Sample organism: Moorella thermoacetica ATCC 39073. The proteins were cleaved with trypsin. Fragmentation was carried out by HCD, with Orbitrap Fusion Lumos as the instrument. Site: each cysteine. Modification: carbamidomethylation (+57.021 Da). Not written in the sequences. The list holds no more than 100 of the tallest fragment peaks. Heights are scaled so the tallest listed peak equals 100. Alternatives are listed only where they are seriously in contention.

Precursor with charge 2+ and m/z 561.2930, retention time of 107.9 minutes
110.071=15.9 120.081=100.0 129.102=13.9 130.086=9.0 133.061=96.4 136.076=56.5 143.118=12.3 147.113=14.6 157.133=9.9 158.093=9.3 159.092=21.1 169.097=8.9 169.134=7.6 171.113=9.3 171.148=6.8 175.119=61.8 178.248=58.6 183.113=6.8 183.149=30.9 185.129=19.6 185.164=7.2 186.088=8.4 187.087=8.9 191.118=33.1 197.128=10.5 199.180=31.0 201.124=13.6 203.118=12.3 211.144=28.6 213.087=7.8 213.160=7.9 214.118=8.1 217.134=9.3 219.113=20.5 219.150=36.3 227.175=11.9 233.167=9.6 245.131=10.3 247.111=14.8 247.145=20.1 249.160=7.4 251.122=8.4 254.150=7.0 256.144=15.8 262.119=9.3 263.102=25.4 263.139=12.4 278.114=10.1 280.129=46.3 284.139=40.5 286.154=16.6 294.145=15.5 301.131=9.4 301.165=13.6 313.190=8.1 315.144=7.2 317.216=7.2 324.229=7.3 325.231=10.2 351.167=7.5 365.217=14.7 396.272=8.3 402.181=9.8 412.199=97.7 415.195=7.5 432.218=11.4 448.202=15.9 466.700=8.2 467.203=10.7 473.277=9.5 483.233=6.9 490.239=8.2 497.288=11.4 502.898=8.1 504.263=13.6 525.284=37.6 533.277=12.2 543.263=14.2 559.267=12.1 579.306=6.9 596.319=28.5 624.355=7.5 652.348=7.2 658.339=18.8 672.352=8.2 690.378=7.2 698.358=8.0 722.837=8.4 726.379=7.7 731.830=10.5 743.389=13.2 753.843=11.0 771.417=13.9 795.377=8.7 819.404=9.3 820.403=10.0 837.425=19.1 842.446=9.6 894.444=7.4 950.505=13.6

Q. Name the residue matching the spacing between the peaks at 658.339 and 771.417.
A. The two peaks differ by 113.078; this matches leucine or isoleucine (L/I), residue mass 113.084.

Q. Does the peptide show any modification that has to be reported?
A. No modifications to list.

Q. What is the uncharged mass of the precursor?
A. Using (m/z − 1.00728) × 2, the mass is 1120.571 Da.

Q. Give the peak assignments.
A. 133.06 = y1 +N, 280.13 = y2 +F, 351.17 = y3 +A, 247.15 = b2 +VF, 658.34 = b5 +PWQ, 771.42 = b6 +I, 262.12 = y2-H2O, 263.10 = y2-NH3, 219.15 = a2, 313.19 = int QIA, 412.20 = int PWQ, 525.28 = int PWQI, 559.27 = int FPWQ, 596.32 = int PWQIA, 743.39 = int PWQIAF, 120.08 = immonium F, 159.09 = immonium W

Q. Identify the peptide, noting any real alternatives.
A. VFPWQIAFN
P(correct): 0.98